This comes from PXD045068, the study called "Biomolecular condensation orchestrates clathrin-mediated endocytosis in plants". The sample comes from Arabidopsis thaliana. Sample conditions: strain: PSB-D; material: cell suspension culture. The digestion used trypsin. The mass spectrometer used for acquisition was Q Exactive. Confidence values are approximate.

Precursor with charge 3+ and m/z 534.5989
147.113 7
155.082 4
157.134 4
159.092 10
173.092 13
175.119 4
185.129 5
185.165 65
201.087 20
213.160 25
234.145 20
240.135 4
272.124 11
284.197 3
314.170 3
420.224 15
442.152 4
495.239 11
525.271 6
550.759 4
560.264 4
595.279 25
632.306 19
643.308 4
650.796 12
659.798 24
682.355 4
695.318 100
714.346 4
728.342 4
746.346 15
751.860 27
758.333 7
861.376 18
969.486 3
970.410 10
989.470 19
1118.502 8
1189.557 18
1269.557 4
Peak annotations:
147.113: y1+
234.145: y2+
420.224: y3+
632.306: y5+
746.346: y6+
861.376: y7+
989.470: y8+
495.239: y8++
1118.502: y9+
1189.557: y10+
595.279: y10++
659.798: y11++
695.318: y12++
751.860: y13++
213.160: b2+
284.197: b3+
728.342: b13++
550.759: y9-H2O++
650.796: y11-H2O++
525.271: b10-H2O++
185.165: a2+
157.134: internal LA-CO
173.092: internal AE-CO
185.129: internal LA
201.087: internal AE
272.124: internal AEA
314.170: internal LAE
159.092: imm W
Likeliest peptide: VLAEAEKDNPDWSK
Chance of being right: 0.99
Modified residues: none; Elemental formula: C70H108N18O25; Monoisotopic mass: 1600.7733 Da; Mass error: +1.0 ppm; Intensity explained: 90%; Measured neutral mass: 1600.775 Da; Residues whose order the peaks leave open: P10-D11